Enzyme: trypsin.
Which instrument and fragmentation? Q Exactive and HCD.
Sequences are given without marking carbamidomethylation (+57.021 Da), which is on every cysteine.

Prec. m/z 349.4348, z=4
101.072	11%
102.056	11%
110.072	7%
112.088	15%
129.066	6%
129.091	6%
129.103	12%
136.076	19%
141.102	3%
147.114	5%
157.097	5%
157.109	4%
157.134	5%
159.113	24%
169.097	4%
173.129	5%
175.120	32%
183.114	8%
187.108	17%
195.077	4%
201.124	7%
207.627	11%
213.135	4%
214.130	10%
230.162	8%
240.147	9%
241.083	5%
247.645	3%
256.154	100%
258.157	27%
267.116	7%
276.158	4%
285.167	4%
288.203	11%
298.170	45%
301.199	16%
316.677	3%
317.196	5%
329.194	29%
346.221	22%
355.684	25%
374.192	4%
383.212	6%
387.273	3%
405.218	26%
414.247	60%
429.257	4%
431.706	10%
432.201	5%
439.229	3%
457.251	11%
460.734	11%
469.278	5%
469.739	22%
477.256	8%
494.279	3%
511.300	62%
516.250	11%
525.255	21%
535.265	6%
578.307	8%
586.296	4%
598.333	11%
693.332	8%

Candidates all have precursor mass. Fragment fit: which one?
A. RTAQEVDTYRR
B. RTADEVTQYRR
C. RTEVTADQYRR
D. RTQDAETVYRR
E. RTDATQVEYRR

A
In terms of matched b and y ions, the counts are 11 for A, 5 for B, 4 for C, 4 for D and 4 for E.

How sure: 0.99
Ions assigned: 101.072: Imm-Q, 102.056: Imm-E, 112.088: Imm-R-17, 136.076: Imm-Y, 157.109: y_1-18, 175.120: y_1, 230.162: a_2, 240.147: b_2-18, 247.645: y_3(2+), 258.157: b_2, 298.170: y_4(2+), 301.199: a_3, 329.194: b_3, 355.684: y_5(2+), 405.218: y_6(2+), 429.257: a_4, 457.251: b_4, 460.734: y_7-18(2+), 469.739: y_7(2+), 477.256: y_3-17, 494.279: y_3, 525.255: y_8-17(2+), 578.307: y_4-17, 586.296: b_5, 693.332: y_5-17